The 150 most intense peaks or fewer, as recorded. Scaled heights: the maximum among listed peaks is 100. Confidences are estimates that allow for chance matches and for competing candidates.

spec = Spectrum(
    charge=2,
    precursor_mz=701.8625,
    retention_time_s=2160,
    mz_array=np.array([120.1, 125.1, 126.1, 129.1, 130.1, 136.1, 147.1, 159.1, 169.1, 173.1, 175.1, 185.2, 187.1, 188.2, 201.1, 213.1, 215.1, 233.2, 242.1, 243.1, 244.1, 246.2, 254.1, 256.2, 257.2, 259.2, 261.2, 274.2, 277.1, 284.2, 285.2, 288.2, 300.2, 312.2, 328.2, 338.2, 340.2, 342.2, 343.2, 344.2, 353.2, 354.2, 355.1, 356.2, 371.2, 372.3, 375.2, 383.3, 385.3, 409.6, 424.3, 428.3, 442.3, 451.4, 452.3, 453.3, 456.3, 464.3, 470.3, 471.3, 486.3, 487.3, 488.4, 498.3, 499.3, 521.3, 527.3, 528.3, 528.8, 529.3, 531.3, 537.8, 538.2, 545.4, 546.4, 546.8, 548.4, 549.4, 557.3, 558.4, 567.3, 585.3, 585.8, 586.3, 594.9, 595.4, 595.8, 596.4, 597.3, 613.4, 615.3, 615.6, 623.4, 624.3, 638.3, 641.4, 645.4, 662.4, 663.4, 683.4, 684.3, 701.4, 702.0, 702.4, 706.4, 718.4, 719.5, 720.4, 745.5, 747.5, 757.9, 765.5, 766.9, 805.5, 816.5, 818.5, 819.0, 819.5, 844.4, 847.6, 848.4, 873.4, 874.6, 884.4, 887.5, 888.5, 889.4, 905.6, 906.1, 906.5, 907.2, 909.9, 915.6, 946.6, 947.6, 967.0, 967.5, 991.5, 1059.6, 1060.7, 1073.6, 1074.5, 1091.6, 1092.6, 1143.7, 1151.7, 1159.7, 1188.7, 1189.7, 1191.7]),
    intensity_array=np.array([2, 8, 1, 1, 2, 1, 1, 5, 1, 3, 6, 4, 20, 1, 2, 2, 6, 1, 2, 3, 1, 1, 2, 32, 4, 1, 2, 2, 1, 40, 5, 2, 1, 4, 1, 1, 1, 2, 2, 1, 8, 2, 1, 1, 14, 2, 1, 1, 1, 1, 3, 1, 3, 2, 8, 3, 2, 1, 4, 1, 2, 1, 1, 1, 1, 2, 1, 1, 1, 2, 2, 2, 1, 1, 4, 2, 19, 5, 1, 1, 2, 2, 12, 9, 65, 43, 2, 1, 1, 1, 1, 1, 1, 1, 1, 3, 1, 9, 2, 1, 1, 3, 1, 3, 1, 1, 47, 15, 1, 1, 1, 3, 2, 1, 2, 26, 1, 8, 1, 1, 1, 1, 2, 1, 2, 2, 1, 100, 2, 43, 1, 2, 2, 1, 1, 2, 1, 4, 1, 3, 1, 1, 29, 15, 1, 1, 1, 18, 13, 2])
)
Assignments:
ion	m/z
imm(W)	159.1
y1+	175.1
a2+	187.1
b2+	215.1
a3+	284.2
b3+	312.2
a4+	470.3
y4-NH3+	531.3
y9++	546.4
y4+	548.4
y4+ 13C	549.4
b5-H2O+	567.3
y10-H2O++	585.8
y10++	594.9
y5+	662.4
y5+ 13C	663.4
y6+	719.5
y6+ 13C	720.4
y7+	818.5
y8-H2O+	887.5
y8+	905.6
y9+	1091.6
y9+ 13C	1092.6
y10+	1188.7
y10+ 13C	1189.7
Possible peptides: {"DVPWSVGNPYLR": "99%"}
Calculated mass: 1401.7041 Da | Backbone bonds with an ion: 8 of 11 | Protein match: Uncharacterized protein (Nmar_0067, A9A558) | Residues: 588-599 | Measured neutral mass: 1401.710 Da

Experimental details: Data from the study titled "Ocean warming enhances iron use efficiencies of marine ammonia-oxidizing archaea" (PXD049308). The material is from Nitrosopumilus maritimus SCM1. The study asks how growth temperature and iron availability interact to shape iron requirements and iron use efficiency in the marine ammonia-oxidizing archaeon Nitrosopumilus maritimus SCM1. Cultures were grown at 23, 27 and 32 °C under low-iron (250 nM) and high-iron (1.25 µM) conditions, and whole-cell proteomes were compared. Experimental condition: strain: SCM1; material: whole cells; medium: trace metal clean medium with 1 mM ammonia. The peptides come from proteins digested with trypsin. The measurements were made on Orbitrap Fusion. MS2 resolution: low (0.5 m/z tolerance).